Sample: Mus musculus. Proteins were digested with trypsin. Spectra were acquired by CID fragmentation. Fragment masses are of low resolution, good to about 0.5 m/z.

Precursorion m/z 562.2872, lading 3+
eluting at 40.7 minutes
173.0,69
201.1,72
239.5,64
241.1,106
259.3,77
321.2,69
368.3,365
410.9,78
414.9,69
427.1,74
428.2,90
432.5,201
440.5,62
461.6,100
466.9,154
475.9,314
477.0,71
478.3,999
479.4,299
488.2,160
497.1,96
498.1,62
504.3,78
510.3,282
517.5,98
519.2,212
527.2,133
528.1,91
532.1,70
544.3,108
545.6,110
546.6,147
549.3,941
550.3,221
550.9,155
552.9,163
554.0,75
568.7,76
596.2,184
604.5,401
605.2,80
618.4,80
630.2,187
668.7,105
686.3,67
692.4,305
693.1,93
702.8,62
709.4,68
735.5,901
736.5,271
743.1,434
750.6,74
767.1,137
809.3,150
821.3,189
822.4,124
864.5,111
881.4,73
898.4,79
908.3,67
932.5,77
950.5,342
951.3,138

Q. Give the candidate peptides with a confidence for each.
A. K(+6.02)GEELEEEWAPVEK(+6.02) (prob. 0.99)

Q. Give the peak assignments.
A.
321.2 → b3
368.3 → y6++
466.9 → b8-H2O++
475.9 → b8++
478.3 → y4
479.4 → y4 isotope
497.1 → y8++
549.3 → y5
550.3 → y5 isotope
552.9 → y9-H2O++
604.5 → b10++
618.4 → y10++
692.4 → b6
735.5 → y6
736.5 → y6 isotope
767.1 → b13++ or y13-H2O++
821.3 → b7
822.4 → b7 isotope
864.5 → y7
932.5 → b8-H2O
950.5 → b8
951.3 → b8 isotope

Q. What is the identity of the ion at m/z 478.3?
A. The m/z 478.3 peak is y4, meaning the last 4 residues (PVEK), charge 1+.

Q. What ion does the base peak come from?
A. m/z 478.3 is y4: the last 4 residues (PVEK), charge 1+.

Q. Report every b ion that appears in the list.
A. b3, b6, b7, b8 and b10.

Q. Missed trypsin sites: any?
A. No, none.